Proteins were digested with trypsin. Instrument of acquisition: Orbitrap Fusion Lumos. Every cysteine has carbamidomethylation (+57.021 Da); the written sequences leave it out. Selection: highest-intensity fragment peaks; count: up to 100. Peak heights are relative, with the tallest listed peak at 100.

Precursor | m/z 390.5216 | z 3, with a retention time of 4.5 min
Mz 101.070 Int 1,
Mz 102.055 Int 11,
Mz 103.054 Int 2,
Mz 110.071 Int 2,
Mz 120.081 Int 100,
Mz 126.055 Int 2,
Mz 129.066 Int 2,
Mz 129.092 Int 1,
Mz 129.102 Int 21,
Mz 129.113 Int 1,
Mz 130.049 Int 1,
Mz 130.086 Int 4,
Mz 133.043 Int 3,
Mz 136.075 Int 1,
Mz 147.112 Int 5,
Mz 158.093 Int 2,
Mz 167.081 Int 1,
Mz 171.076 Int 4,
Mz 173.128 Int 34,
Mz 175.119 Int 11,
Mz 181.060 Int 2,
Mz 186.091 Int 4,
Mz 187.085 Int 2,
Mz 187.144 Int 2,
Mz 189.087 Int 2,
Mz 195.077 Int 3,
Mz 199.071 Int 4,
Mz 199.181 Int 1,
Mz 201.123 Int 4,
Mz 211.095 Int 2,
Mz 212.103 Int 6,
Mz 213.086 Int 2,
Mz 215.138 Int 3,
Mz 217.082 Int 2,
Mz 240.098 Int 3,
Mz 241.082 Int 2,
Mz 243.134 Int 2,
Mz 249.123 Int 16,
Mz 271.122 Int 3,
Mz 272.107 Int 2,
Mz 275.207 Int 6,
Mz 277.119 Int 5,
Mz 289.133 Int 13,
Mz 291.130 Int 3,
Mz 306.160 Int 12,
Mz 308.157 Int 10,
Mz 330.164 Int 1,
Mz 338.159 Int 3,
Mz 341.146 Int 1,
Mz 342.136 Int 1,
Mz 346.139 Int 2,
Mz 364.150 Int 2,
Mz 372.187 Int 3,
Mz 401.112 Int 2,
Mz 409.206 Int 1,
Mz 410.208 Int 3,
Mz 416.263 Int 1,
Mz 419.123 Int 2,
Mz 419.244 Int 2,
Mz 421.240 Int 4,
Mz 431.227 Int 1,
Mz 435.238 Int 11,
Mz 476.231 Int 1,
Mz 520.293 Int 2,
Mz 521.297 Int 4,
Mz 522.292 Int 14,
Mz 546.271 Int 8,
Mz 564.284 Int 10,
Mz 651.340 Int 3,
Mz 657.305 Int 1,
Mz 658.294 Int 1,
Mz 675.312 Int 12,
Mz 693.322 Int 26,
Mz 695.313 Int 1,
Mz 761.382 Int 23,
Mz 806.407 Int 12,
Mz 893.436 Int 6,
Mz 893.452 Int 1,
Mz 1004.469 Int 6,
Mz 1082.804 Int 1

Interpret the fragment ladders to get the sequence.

Taking the precursor at m/z 390.5216 with its charge of 3+, we get a neutral mass of 1168.543 Da.

y ladder from the C-terminus, baseline water + proton = 19.018:
y1 147.112: +128.094 = K
y2 275.207: +128.095 = K
y3 435.238: +160.031 = C(+57.02)
y4 564.284: +129.046 = E
y5 693.322: +129.038 = E
y6 806.407: +113.085 = L/I
y7 893.436: +87.029 = S
Interval from the last y ion to the full peptide (MH+): 276.11 = maybe E + F; order not shown

Take a proton (1.007) as the start and read the b series from the N-terminus:
b2 277.119: +276.112 = maybe E + F; order not shown
b3 364.150: +87.031 = S

These steps get as far as <276.112>SLEECKK, leaving the gaps open. Read L as L or I.

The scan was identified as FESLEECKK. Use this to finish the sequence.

276.112 Da is FE, whose residues add up to 276.111.
Calculated mass 1168.543 Da; observed 1168.543 Da.

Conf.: 99%
Peaks accounted for: 102.06 immonium E | 120.08 immonium F | 129.10 y1-H2O | 130.09 y1-NH3 | 133.04 immonium C(cam) | 147.11 y1 | 173.13 internal-SL-CO | 189.09 internal-ES-CO | 199.07 internal-ES-H2O | 201.12 internal-SL | 215.14 internal-LE-CO | 217.08 internal-ES | 243.13 internal-LE | 249.12 a2 | 275.21 y2 | 277.12 b2 | 289.13 internal-CK | 330.16 internal-ESL | 338.16 y5-H2O++ | 346.14 b3-H2O | 364.15 b3 | 401.11 internal-EEC-H2O | 419.12 internal-EEC | 435.24 y3 | 546.27 y4-H2O | 564.28 y4 | 675.31 y5-H2O | 693.32 y5 | 806.41 y6 | 893.44 y7 | 1004.47 y8-H2O